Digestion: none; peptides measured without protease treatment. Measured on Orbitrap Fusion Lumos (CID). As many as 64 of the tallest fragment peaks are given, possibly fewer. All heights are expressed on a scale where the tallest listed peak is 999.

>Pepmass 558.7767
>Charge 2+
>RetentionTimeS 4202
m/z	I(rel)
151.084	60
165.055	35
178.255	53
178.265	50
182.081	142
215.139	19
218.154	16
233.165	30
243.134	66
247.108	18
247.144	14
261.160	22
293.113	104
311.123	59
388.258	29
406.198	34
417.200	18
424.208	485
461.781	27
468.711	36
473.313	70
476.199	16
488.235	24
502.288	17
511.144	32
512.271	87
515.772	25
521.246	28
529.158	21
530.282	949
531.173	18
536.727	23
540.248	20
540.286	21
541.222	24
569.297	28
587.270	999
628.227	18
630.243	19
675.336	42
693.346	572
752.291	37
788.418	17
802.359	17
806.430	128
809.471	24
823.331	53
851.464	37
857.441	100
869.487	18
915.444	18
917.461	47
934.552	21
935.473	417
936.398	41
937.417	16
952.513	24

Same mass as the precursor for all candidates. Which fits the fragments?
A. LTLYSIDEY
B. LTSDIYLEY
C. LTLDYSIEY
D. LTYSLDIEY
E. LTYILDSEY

The answer is B, LTSDIYLEY. Matched b and y ions by option: 5 for A, 10 for B, 7 for C, 7 for D and 5 for E.

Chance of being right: 0.99
Marked peaks:
  182.081 y1
  311.123 y2
  424.208 y3
  587.270 y4
  215.139 b2
  417.200 b4
  530.282 b5
  693.346 b6
  806.430 b7
  935.473 b8
  293.113 y2-H2O
  406.198 y3-H2O
  512.271 b5-H2O
  675.336 b6-H2O
  788.418 b7-H2O
  917.461 b8-H2O
  502.288 a5
  243.134 internal-LE